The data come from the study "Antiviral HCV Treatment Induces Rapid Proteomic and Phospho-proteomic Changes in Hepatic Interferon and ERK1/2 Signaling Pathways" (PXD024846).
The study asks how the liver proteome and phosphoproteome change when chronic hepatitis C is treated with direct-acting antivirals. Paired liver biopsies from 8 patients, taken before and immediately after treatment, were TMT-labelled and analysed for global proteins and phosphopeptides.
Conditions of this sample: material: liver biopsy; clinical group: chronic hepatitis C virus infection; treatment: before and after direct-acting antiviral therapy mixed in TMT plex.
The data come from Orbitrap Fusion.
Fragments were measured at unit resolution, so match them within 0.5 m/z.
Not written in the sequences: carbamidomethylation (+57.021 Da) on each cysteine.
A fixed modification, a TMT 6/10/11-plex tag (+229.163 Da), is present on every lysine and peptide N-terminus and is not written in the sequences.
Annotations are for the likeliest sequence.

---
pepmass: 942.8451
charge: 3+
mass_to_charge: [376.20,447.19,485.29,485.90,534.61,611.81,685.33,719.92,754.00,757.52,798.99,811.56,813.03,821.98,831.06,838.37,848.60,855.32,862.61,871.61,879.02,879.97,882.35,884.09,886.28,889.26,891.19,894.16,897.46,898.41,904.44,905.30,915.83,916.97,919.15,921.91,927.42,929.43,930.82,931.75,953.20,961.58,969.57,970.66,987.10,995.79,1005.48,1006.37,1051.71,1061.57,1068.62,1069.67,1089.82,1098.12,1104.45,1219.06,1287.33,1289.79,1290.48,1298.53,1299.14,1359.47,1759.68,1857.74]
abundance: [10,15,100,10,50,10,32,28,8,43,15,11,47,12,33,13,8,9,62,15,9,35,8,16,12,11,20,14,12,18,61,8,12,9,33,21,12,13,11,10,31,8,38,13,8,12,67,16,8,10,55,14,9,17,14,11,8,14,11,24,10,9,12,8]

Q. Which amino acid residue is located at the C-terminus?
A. Lysine, written K.

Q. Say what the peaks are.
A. 376.20 = y1 | 447.19 = y2 | 904.44 = y6 | 1005.48 = y7 | 1104.45 = y8 | 879.97 = y13^2+ | 1857.74 = y14 | 929.43 = y14^2+ | 987.10 = y15^2+ | 757.52 = b3 | 969.57 = b5 | 485.29 = b5^2+ | 1068.62 = b6 | 534.61 = b6^2+ | 611.81 = b8^2+ | 685.33 = b9^2+ | 754.00 = y11-H3PO4^2+ | 719.92 = b10-H3PO4^2+ | 813.03 = b11-H3PO4^2+ | 862.61 = b12-H3PO4^2+ | 953.20 = b13-H2O^2+ | 961.58 = b14-H3PO4^2+ | 1098.12 = b16-H3PO4^2+ | 831.06 = y13-H3PO4^2+ or y12^2+ | 905.30 = y6 M+1 | 970.66 = b5 M+1 | 1006.37 = y7 M+1 | 1069.67 = b6 M+1

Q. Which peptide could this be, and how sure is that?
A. {"GKIPDVPGFS[Phospho]WVTPCISAK": "98%"}

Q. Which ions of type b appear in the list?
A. b3, b5, b6, b8 and b9.

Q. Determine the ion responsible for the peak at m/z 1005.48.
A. The peak at m/z 1005.48 is y7: the last 7 residues (TPCISAK), charge 1+.

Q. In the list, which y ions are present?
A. y1, y2, y6, y7, y8, y13, y14 and y15.

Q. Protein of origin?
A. Arginase-1 (ARG1, P05089), residues 154 to 172.